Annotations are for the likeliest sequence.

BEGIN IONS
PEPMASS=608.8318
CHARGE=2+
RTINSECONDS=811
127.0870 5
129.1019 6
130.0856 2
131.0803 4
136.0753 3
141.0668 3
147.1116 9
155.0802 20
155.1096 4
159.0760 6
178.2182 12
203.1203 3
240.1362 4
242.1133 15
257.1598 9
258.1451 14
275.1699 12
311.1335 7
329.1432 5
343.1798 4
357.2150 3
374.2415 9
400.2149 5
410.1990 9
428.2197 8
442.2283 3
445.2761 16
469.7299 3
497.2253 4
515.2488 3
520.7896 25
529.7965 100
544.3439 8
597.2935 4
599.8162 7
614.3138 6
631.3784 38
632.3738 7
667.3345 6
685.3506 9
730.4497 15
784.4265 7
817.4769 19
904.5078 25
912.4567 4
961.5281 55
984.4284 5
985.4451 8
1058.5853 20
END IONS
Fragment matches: y1 +K 147.1116, y2 +Q 275.1699, y3 +V 374.2415, y4 +A 445.2761, y5 +V 544.3439, y6 +S 631.3784, y7 +V 730.4497, y8 +S 817.4769, y9 +S 904.5078, y10 +G 961.5281, y11 +P 1058.5853, y11++ 529.7965, b2 +GT 159.0760, y1-H2O 129.1019, y1-NH3 130.0856, y2-H2O 257.1598, y2-NH3 258.1451, y3-NH3 357.2150, y11-H2O++ 520.7896, b2-H2O 141.0668, a2 131.0803, precursor-H2O++ 599.8162, internal PG-CO 127.0870, internal PG 155.0802, internal PGS 242.1133, internal PGSS 329.1432, internal PGSSVS 515.2488
Peptide call: GTPGSSVSVAVQK
Posterior probability: 99%
Mods: none
Molecular formula: C51H89N15O19
Calculated mass: 1215.6459 Da
Error: +2.6 ppm
Bonds covered: 11 of 12
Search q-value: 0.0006
Precursor neutral mass: 1215.649 Da

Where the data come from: The sample material stems from Pyropia haitanensis. Recorded for this sample: material: thalli; treatment: desiccation to 5% relative water content. The proteins had been digested by trypsin. Spectra were acquired by HCD fragmentation; the instrument was Orbitrap Fusion Lumos.